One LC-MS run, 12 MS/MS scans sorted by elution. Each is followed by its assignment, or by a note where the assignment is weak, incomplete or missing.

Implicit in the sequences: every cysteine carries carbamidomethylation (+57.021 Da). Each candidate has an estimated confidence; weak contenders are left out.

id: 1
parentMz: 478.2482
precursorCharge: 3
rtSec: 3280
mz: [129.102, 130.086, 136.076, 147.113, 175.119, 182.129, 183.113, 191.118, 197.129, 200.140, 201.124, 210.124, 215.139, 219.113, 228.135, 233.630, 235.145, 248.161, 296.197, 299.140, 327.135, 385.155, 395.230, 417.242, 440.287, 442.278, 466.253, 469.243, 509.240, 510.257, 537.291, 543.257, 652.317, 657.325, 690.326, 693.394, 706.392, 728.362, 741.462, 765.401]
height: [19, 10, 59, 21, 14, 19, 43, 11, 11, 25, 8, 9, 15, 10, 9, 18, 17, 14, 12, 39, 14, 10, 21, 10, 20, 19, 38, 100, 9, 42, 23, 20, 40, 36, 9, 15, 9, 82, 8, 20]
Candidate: not identified

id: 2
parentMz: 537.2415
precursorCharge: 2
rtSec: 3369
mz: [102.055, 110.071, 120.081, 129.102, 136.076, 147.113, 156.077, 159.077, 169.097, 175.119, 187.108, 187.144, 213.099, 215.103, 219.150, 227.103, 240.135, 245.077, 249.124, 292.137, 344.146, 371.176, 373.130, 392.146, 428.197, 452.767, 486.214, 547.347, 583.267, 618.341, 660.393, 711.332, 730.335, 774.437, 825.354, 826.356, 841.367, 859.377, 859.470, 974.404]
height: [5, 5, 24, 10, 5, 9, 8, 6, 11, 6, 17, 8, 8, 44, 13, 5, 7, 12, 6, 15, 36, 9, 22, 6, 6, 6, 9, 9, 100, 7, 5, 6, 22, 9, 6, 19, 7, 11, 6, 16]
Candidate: unassigned

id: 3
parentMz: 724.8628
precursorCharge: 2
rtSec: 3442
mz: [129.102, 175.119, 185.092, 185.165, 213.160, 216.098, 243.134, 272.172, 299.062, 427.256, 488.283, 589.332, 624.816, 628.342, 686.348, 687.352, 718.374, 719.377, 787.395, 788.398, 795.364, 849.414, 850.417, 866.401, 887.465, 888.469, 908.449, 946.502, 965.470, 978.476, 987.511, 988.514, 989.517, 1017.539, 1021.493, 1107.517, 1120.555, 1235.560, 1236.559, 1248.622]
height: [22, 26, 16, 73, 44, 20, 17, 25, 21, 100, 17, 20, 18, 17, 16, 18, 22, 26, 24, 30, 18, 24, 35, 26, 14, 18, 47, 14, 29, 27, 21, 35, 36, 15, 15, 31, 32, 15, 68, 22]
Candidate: no confident match
Part of the spectrum fits: VIEEQMETALER (2+, m/z 724.36): y1+ 175.119, b2+ 213.160, y4+ 488.283, y5+ 589.332, y6+ 718.374, y7+ 849.414, y10+ 1235.560

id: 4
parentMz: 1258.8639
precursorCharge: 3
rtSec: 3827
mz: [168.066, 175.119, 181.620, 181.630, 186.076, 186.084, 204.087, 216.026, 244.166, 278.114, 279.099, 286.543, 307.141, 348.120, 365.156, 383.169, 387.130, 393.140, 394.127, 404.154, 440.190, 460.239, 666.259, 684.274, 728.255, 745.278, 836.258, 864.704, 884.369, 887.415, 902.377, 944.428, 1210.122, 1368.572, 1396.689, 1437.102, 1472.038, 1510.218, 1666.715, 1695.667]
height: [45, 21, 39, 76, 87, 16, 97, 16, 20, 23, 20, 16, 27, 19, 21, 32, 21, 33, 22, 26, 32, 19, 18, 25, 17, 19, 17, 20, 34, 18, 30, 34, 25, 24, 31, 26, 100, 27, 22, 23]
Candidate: unknown

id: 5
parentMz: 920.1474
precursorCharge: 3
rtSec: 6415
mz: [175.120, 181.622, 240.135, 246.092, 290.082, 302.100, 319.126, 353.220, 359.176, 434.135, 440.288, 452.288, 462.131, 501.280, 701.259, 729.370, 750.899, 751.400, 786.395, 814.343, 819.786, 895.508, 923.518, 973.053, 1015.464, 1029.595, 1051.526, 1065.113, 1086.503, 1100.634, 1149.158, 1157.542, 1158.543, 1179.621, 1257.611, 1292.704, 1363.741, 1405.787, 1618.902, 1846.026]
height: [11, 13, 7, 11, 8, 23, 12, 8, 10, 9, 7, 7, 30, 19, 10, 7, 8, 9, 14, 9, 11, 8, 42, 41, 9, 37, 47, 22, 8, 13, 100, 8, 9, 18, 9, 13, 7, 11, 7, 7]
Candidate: no confident match

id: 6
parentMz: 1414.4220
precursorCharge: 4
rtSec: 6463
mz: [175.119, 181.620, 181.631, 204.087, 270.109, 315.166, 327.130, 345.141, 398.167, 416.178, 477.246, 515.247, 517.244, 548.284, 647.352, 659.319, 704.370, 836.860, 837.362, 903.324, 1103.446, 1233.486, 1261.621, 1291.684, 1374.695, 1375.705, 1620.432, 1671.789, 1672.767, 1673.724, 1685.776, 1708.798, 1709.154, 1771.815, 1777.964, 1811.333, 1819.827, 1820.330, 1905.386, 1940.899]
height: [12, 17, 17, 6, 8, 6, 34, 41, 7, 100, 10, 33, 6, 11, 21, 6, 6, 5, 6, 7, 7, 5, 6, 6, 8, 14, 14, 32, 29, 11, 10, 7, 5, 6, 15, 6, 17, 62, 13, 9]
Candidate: none found

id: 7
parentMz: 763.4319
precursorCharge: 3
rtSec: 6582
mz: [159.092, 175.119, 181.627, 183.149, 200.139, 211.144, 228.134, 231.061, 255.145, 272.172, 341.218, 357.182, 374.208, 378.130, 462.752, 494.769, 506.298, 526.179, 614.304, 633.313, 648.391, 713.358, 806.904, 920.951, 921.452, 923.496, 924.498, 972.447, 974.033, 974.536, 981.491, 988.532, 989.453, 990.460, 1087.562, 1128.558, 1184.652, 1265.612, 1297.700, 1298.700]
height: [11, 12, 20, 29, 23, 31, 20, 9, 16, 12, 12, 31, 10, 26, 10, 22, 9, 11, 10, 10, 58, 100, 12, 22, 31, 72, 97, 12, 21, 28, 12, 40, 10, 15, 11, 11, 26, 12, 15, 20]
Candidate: no confident match

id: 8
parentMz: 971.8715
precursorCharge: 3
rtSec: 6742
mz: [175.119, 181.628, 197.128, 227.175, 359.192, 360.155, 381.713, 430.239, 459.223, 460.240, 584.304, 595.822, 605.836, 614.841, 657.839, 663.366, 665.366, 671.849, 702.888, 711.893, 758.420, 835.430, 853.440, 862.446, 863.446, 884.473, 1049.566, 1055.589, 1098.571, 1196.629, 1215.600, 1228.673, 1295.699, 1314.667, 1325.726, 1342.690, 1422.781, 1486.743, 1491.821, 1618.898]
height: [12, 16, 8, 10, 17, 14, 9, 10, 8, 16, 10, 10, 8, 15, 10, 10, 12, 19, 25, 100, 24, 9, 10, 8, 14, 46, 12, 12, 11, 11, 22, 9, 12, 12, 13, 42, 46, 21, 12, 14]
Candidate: unassigned

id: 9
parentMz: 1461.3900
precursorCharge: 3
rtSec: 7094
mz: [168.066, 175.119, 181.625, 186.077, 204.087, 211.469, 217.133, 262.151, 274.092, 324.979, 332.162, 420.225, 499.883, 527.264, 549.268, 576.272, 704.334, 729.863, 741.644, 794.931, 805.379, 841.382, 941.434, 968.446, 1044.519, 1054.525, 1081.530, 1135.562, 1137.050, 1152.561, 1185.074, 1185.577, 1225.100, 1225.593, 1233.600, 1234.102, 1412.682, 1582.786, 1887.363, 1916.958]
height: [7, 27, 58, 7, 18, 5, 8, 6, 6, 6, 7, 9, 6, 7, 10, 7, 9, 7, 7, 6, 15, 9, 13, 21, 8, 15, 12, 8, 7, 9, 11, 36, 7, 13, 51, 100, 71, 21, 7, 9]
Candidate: not identified

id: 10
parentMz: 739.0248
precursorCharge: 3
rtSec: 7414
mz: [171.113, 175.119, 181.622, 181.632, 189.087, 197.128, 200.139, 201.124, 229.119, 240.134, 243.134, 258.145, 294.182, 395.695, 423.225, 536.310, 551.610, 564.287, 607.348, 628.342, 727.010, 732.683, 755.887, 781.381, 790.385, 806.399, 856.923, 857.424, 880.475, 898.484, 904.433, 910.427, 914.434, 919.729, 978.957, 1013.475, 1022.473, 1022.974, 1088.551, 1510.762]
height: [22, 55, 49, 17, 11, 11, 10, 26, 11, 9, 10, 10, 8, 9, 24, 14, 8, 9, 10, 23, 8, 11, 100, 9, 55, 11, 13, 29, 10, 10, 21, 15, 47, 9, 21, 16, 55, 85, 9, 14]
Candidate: no confident match
Part of the spectrum fits: EAIETIVAAMSNLVPPVELANPENQFR (4+, m/z 738.89): y1+ 175.119, y4+ 564.287, y6+ 790.385, b9+ 898.484, y7+ 904.433, y9+ 1088.551, y13+ 1510.762

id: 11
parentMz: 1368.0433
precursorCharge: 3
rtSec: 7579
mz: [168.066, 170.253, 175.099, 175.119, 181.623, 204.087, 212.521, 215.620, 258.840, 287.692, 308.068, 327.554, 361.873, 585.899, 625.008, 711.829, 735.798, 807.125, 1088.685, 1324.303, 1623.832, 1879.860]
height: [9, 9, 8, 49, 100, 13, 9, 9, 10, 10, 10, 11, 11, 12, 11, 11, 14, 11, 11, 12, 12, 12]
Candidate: unidentified

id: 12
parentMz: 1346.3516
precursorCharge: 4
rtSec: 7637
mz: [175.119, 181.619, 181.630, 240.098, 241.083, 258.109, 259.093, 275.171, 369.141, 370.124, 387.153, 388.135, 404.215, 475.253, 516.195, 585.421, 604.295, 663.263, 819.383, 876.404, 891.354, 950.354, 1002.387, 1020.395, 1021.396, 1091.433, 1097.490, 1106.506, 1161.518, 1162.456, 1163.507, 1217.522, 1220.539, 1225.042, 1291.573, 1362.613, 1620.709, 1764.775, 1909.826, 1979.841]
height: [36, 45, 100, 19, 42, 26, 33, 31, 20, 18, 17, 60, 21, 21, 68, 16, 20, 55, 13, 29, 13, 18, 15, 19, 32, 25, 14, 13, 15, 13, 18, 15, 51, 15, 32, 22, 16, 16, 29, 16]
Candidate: not identified

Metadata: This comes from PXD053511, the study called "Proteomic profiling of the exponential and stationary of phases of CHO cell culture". Source species: Cricetulus griseus. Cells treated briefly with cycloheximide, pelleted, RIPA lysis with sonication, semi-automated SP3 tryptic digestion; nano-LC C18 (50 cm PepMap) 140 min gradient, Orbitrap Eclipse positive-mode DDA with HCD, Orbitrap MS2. Conditions of this sample: strain: CHO-K1GS (non-antibody producing); material: cell pellet; medium: CD FortiCHO with 4 mM L-glutamine; treatment: cycloheximide before harvest; dose: 100 µg/ml for 5 min; time: 96 h (exponential phase). Digest: trypsin. Precursors were fragmented using HCD; instrument: Orbitrap Eclipse.